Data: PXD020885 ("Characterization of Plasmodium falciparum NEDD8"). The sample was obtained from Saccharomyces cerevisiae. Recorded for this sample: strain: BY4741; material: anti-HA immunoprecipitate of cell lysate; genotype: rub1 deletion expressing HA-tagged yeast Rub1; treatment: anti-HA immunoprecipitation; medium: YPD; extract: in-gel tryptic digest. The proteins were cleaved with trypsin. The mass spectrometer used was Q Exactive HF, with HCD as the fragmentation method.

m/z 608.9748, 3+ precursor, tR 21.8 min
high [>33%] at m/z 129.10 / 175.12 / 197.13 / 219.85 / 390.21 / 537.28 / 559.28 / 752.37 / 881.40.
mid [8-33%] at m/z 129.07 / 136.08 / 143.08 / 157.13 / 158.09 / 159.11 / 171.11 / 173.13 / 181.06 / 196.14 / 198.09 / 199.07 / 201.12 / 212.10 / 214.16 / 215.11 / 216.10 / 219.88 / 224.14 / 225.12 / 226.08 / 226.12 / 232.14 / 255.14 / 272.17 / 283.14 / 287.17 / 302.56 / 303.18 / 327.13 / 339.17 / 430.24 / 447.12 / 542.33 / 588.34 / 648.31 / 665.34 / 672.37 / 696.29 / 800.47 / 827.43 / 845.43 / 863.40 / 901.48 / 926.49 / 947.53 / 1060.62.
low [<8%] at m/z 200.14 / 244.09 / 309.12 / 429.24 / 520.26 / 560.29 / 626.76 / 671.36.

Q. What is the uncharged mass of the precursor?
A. Applying (m/z − 1.00728) × 3 yields 1823.903 Da.

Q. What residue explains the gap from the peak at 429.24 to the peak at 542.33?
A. Gap of 113.09 observed, consistent with residue mass 113.08 for leucine or isoleucine (L/I).

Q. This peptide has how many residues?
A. The peptide has 18 residues.

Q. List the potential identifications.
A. AASAKIESSVESQFSAGR, probability 0.99

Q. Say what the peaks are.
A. 175.12 -> y1, 232.14 -> y2, 303.18 -> y3, 390.21 -> y4, 537.28 -> y5, 665.34 -> y6, 752.37 -> y7, 881.40 -> y8, 143.08 -> b2, 429.24 -> b5, 542.33 -> b6, 845.43 -> b9, 158.09 -> y1-NH3, 215.11 -> y2-NH3, 648.31 -> y6-NH3, 863.40 -> y8-H2O, 212.10 -> b3-H2O, 283.14 -> b4-H2O, 827.43 -> b9-H2O, 926.49 -> b10-H2O, 129.07 -> int AG, 198.09 -> int SQ-H2O, 200.14 -> int AK, 216.10 -> int SQ, 287.17 -> int SAK